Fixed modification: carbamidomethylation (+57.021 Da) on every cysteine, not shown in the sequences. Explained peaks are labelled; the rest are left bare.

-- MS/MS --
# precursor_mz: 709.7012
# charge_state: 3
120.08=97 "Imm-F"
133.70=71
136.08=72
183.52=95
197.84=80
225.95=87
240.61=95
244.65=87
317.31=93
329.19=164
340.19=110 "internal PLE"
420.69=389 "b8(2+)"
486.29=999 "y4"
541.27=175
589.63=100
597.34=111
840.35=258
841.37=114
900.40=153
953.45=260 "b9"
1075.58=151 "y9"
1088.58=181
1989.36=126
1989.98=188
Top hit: AHVAEM[Oxidation]QGLVSNFLQPLEK, 0.60
Neutral mass: 2126.082 Da

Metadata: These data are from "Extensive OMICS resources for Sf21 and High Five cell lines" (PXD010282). Organisms in this study: Spodoptera frugiperda and Trichoplusia ni. Sample details: strain: High Five; material: cells; extract: tryptic peptides, high pH reversed-phase prefractionated; method: MaxQuant Andromeda peak list, HCD FTMS. The digestion used trypsin. Where isotope peaks gave a fragment's charge, it was converted to its singly charged m/z.